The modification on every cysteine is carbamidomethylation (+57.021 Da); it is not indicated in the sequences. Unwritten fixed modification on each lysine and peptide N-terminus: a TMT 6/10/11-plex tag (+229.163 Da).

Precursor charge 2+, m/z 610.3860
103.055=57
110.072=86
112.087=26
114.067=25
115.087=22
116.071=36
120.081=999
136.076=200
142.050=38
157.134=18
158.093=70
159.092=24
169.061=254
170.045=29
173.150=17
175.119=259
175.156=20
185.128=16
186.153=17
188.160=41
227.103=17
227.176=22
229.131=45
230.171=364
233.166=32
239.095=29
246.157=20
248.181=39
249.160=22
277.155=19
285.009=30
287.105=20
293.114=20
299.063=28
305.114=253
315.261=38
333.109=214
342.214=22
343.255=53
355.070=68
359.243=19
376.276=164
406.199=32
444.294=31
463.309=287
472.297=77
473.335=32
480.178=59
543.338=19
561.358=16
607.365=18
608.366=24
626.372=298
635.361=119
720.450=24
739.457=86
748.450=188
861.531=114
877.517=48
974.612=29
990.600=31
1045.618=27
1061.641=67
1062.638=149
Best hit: LEYLLLAR
Confidence in the match: 99%
Modified residues: only the fixed ones
Formula: C55[13C]4H99N12[15N]O14
Theoretical neutral mass: 1218.7539 Da
Precursor mass error: +2.9 ppm
Explained intensity: 32%
Bond coverage: 7 of 7
From protein: Insulin-like growth factor-binding protein complex acid labile subunit (IGFALS, A0AAA9TBM6)
Species: Bos taurus
Measured neutral mass: 1218.757 Da
Order taken from the database: none
Identified fragments:
103.055=57 <?>
110.072=86 <?>
112.087=26 <R-NH3 immonium>
114.067=25 <?>
115.087=22 <?>
116.071=36 <?>
120.081=999 <?>
136.076=200 <Y immonium>
142.050=38 <?>
157.134=18 <?>
158.093=70 <y1-NH3>
159.092=24 <?>
169.061=254 <?>
170.045=29 <?>
173.150=17 <?>
175.119=259 <y1>
175.156=20 <?>
185.128=16 <?>
186.153=17 <?>
188.160=41 <?>
227.103=17 <?>
227.176=22 <?>
229.131=45 <y2-NH3>
230.171=364 <intact tag>
233.166=32 <?>
239.095=29 <?>
246.157=20 <y2>
248.181=39 <?>
249.160=22 <?>
277.155=19 <?>
285.009=30 <?>
287.105=20 <?>
293.114=20 <?>
299.063=28 <?>
305.114=253 <?>
315.261=38 <a1>
333.109=214 <?>
342.214=22 <y3-NH3>
343.255=53 <b1>
355.070=68 <?>
359.243=19 <y3>
376.276=164 <?>
406.199=32 <int(EYL)>
444.294=31 <?>
463.309=287 <?>
472.297=77 <b2>
473.335=32 <?>
480.178=59 <?>
543.338=19 <?>
561.358=16 <?>
607.365=18 <a3>
608.366=24 <?>
626.372=298 <?>
635.361=119 <b3>
720.450=24 <a4>
739.457=86 <?>
748.450=188 <b4>
861.531=114 <b5>
877.517=48 <y7>
974.612=29 <b6>
990.600=31 <?>
1045.618=27 <?>
1061.641=67 <?>
1062.638=149 <?>

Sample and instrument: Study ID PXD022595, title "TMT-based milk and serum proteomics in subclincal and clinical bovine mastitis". Sample from Bos taurus. Sample details: material: serum. Proteins were cut into peptides with trypsin. The instrument was Q Exactive.